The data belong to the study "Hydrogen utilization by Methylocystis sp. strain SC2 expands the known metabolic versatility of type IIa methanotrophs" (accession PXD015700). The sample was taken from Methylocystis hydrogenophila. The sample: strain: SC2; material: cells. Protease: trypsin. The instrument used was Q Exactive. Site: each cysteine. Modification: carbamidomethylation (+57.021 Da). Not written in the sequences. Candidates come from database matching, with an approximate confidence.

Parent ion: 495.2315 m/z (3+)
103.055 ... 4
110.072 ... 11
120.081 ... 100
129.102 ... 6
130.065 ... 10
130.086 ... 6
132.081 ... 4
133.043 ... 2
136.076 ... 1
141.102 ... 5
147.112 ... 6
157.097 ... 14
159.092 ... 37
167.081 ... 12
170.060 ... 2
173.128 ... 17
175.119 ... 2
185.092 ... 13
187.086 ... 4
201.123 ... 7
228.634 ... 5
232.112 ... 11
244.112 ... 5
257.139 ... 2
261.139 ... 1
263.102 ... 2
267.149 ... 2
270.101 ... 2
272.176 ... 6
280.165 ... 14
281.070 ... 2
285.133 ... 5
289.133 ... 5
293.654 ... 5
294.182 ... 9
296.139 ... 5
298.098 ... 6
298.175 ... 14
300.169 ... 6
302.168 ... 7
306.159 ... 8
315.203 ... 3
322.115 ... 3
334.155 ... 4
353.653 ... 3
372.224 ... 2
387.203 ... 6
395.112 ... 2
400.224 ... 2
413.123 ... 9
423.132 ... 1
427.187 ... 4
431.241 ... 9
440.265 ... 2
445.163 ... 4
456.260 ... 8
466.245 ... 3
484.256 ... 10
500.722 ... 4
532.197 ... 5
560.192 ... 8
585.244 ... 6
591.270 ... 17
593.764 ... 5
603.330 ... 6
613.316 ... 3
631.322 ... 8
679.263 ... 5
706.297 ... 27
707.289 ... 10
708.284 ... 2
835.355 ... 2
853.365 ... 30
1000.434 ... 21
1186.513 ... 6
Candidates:
#1 PSLWFFDCHFK (very strong)
Mods: only the fixed ones
Formula: C73H94N16O16S
Theoretical neutral mass: 1482.6754 Da
Bond coverage: 9 of 10
Measured neutral mass: 1482.673 Da
Order not fixed by the main ion series: P1-S2
What each peak is:
  110.072 immonium H
  120.081 immonium F
  129.102 y1-H2O
  130.086 y1-NH3
  133.043 immonium C(cam)
  147.112 y1
  157.097 a2
  159.092 immonium W
  167.081 b2-H2O
  173.128 SL-CO internal
  185.092 b2
  201.123 SL internal
  257.139 HF-CO internal
  263.102 FD internal
  270.101 CH-CO internal
  272.176 LW-CO internal
  280.165 b3-H2O
  285.133 HF internal
  294.182 y2
  296.139 y4^2+
  298.098 CH internal
  298.175 b3
  300.169 LW internal
  306.159 WF-CO internal
  334.155 WF internal
  353.653 y5^2+
  387.203 SLW internal
  413.123 DCH internal
  423.132 FDC internal
  427.187 y6^2+
  431.241 y3
  445.163 CHF internal
  456.260 a4
  466.245 b4-H2O
  484.256 b4
  500.722 y7^2+
  560.192 FDCH internal
  585.244 y8-NH3^2+
  591.270 y4
  593.764 y8^2+
  603.330 a5
  613.316 b5-H2O
  631.322 b5
  706.297 y5
  835.355 y6-H2O
  853.365 y6
  1000.434 y7
  1186.513 y8